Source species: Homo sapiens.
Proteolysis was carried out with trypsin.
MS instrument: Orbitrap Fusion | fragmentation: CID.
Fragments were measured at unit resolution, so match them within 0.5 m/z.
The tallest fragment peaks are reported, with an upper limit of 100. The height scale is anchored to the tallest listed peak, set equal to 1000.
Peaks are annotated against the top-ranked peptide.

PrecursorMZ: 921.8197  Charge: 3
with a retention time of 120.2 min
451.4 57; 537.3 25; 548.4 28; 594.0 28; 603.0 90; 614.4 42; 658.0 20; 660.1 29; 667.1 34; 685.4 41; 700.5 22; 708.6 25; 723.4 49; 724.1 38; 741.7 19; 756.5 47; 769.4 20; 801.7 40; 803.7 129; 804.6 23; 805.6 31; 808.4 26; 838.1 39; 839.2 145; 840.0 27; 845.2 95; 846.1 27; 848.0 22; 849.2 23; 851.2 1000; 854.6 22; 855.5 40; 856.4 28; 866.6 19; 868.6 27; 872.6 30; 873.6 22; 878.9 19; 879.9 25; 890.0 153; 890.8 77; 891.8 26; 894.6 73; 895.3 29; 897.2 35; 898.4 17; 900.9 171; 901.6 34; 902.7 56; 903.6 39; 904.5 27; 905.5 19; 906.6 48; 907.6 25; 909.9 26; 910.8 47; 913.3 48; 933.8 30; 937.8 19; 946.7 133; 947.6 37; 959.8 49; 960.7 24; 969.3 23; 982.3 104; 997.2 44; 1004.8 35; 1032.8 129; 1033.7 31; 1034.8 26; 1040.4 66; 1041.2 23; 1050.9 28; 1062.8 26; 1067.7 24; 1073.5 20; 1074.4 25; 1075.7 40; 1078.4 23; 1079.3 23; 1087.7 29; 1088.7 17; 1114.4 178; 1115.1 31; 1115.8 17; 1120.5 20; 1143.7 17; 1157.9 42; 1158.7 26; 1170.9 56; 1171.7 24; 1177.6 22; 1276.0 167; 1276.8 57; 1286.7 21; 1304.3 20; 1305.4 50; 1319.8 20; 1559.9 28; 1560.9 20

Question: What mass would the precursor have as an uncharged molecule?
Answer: With 1.00728 as the proton mass, (m/z − 1.00728) × 3 = 2762.437 Da.

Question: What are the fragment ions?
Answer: y1 +K[TMTpro] (451.4); y2 +Y (614.4); y3 +A (685.4); y4 +A (756.5); y7 +PDV (1067.7); y8++ +H (603.0); y11++ +C[Carbamidomethyl]LQ (803.7); y12++ +A (839.2); y14++ +SQ (946.7); y15++ +A (982.3); y16++ +T (1032.8); y17++ +Y (1114.4); y20++ +PIL (1276.0); y20+++ (851.2); b5 (537.3); b6 +Y (700.5); b8 +TA (872.6); b10 +SQ (1087.7); b14 (1559.9); y20-H2O+++ or y20-NH3+++ (845.2); b10 isotope (1088.7); b14 isotope (1560.9)

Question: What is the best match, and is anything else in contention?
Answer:
1. NVPILYTASQAC[Carbamidomethyl]LQHPDVAAYK[TMTpro] (very strong, 99%)

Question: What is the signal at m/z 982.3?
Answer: Ion: y15++. m/z: 982.3. Corresponds to the last 15 residues (ASQACLQHPDVAAYK), charge 2+.

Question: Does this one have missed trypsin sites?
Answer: No.

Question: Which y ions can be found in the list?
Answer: y1, y2, y3, y4, y7, y8, y11, y12, y14, y15, y16, y17 and y20.